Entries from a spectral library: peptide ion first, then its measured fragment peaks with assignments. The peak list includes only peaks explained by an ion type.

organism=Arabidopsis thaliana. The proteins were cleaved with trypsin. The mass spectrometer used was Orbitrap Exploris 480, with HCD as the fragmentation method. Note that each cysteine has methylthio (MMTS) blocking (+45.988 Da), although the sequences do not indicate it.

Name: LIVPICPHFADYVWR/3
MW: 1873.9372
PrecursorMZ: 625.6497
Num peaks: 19
120.081 41 immonium F
175.120 10 y1
199.181 100 a2
227.176 66 b2
449.204 10 int(ADYV)
547.266 45 y8(2+)
594.258 13 int(PICPH)
595.792 27 y9(2+)
623.333 20 y4
670.292 17 y10(2+)
726.826 9 y11(2+)
738.358 14 y5
775.363 19 y12(2+)
775.862 27 y12(2+) 13C
809.400 14 y6
956.465 29 y7
1190.576 38 y9
1339.578 17 y10
1340.573 20 y10 13C
Confidence: highly likely, 90%

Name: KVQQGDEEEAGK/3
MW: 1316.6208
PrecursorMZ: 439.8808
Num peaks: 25
129.066 10 int(AG)
129.103 100 y1-H2O
130.087 18 y1-NH3
147.113 29 y1
173.057 14 int(GD)
186.124 16 y2-H2O
204.135 74 y2
228.171 12 b2
245.078 13 int(DE)
275.173 72 y3
328.672 11 b6(2+)
338.220 20 b3-H2O
356.230 33 b3
386.205 30 y4-H2O
404.215 38 y4
467.266 13 b4-NH3
515.247 18 y5-H2O
524.284 12 b5-NH3
533.258 33 y5
639.309 17 b6-NH3
644.292 21 y6-H2O
656.339 31 b6
662.302 33 y6
777.331 14 y7
834.345 10 y8
Confidence: almost certain, 99%

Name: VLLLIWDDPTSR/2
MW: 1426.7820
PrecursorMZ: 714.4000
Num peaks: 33
159.092 5 immonium W
175.119 6 y1
185.166 35 a2
199.181 19 int(LL-CO)
213.089 1 int(DP)
213.160 83 b2
227.176 28 int(LL)
272.177 2 int(IW-CO)
300.172 2 int(IW)
326.245 75 b3
340.261 13 int(LLL)
411.336 9 a4
430.184 1 y7-NH3(2+)
438.698 1 y7(2+)
439.329 27 b4
442.243 4 y4-H2O
443.226 6 y4-NH3
453.346 3 int(LLLI)
460.253 94 y4
495.240 2 y8(2+)
552.411 2 b5
557.274 1 y5-H2O
558.250 1 y5-NH3
575.281 30 y5
690.307 28 y6
738.496 1 b6
859.365 3 y7-NH3
876.387 100 y7
971.461 1 y8-H2O
989.472 72 y8
1102.556 39 y9
1215.641 23 y10
1328.732 2 y11
Confidence: almost certain, 99%

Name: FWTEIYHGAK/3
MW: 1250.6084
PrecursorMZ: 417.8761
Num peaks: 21
120.081 100 immonium F
129.103 29 y1-H2O
130.087 15 y1-NH3
136.076 14 immonium Y
147.113 28 y1
159.092 31 immonium W
258.146 2 y3-NH3
266.126 3 int(HGA)
275.172 11 y3
306.161 18 a2
334.157 3 b2
394.222 2 y4-H2O
400.209 6 y7-H2O(2+)
412.232 14 y4
414.215 3 int(IYH)
459.739 3 y8(2+)
544.267 5 y9-NH3(2+)
575.296 15 y5
688.380 22 y6
817.423 11 y7
918.472 10 y8
Confidence: almost certain, 99%

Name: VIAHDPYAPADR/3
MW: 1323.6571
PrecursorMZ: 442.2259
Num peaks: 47
136.076 35 immonium Y
141.103 6 int(AP-CO)
158.093 5 y1-NH3
169.098 5 int(AP)
175.120 37 y1
181.109 6 int(AH-CO)
185.166 22 a2
209.104 17 int(AH)
213.088 1 int(DP)
213.161 6 b2
229.622 49 y4(2+)
233.129 3 int(PY-CO)
235.108 4 int(YA)
240.135 1 int(APA)
253.094 16 int(HD)
261.124 1 int(PY)
265.142 1 y5(2+)
268.646 3 b5(2+)
273.121 4 y2-NH3
284.125 3 int(PAD)
290.147 7 y2
317.173 2 b6(2+)
322.189 5 int(IAH)
324.131 25 int(AHD)
332.162 2 int(PYA)
344.158 3 y3-NH3
361.184 25 y3
376.151 1 int(DPY)
393.263 3 a4
421.257 4 b4
437.216 8 int(IAHD)
440.227 2 y4-H2O
458.237 100 y4
512.249 2 y5-NH3
513.211 2 int(HDPY)
521.245 2 y9(2+)
529.274 21 y5
536.285 30 b5
613.304 1 y11(2+)
633.338 11 b6
692.341 5 y6
768.408 6 a7
789.391 35 y7
796.401 16 b7
839.442 2 a8
867.440 3 b8
904.418 8 y8
Confidence: almost certain, 99%